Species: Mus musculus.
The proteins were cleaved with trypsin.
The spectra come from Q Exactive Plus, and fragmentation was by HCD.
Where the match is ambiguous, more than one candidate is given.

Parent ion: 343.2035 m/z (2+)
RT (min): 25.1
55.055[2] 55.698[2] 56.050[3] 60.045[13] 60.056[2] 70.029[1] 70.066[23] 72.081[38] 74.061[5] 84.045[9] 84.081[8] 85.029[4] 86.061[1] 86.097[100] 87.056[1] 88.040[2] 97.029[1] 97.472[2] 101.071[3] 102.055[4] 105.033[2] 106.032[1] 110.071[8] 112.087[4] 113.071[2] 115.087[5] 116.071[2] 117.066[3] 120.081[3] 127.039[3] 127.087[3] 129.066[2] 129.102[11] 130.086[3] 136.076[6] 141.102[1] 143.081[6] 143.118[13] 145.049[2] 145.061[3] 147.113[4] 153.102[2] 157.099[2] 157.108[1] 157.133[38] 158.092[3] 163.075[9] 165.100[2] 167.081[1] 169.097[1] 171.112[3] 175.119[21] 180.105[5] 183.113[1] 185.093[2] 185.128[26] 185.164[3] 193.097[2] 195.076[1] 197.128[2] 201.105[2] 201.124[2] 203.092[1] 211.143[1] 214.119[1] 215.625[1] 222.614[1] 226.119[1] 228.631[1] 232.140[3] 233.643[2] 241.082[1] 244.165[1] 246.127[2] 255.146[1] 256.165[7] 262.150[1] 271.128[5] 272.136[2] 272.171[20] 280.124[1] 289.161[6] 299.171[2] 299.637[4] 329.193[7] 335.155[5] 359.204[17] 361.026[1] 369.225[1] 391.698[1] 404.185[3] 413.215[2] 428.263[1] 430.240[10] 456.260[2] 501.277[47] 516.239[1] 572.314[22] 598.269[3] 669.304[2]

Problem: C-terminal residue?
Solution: Arginine, written R.

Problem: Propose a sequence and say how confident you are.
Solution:
1) LAAAPSR (prob. 0.99)

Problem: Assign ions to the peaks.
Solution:
60.045  imm S
70.066  imm P
86.097  imm L/I
112.087  imm R-NH3
115.087  internal AA-CO
141.102  internal AP-CO
143.081  internal AA
157.099  internal PS-CO
157.108  y1-H2O
157.133  a2
158.092  y1-NH3
167.081  internal PS-H2O
169.097  internal AP
175.119  y1
185.093  internal PS
185.128  b2
214.119  internal AAA
215.625  y4^2+
256.165  b3
262.150  y2
359.204  y3
413.215  y4-NH3
430.240  y4
501.277  y5
572.314  y6

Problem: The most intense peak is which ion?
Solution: At m/z 86.097 the ion is imm L/I, which denotes the immonium ion of leucine or isoleucine.